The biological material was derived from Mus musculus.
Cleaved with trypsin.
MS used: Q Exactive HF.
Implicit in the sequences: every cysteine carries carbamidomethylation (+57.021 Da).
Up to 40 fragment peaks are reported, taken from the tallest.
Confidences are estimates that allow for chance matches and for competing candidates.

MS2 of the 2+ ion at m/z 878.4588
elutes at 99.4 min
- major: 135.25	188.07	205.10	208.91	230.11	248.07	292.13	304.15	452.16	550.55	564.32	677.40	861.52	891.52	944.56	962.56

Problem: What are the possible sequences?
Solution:
1. LALHELK(+56.03)TLTQCSW [90%]

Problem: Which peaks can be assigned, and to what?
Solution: 944.56 b(8)-H2O, 861.52 b(7), 205.10 y(1), 248.07 int CS, 292.13 y(2), 962.56 b(8), 452.16 y(3), 677.40 b(6), 230.11 int TQ, 564.32 b(5)

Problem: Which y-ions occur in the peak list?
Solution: y1, y2 and y3.

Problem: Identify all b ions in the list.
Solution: b5, b6, b7 and b8.

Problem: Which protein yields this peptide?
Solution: GTP:AMP phosphotransferase AK3, mitochondrial (Ak3, Q9WTP7), residues 74 to 87.

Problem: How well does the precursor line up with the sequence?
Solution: The calculated value is m/z 878.4585, and the resulting error is +0.3 ppm.